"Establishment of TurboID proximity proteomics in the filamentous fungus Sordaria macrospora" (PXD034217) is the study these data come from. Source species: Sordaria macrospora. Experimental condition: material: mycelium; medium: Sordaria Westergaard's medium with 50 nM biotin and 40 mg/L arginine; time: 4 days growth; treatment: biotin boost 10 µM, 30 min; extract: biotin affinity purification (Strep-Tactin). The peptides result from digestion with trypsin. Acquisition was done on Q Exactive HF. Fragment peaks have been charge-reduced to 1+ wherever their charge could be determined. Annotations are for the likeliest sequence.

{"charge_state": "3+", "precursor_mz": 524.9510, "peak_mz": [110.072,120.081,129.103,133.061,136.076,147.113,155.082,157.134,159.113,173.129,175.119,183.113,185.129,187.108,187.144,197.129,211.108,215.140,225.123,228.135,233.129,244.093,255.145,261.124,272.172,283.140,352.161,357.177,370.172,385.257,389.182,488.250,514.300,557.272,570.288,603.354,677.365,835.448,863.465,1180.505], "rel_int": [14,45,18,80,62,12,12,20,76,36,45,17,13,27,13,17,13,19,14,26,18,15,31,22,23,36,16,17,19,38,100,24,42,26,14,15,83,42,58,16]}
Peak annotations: y1 +R = 175.119; y2 +P = 272.172; y3 +L = 385.257; y4 +E = 514.300; y5 +Y = 677.365; y7 +SV = 863.465; b2 +LN = 228.135; y2-NH3 = 255.145; b2-NH3 = 211.108; PGQ internal = 283.140; PGQS internal = 370.172; PGQSIS internal = 570.288; imm Y = 136.076
Likeliest peptide: LNPGQSISVYELPR
Estimated probability: 99%
Formula: C70H113N19O22
Precursor error: +0.3 ppm
Protein match: Eukaryotic translation initiation factor 3 subunit B (PRT1, A0A8S9A3D2)
Position in protein: 308-321
Observed mass: 1571.831 Da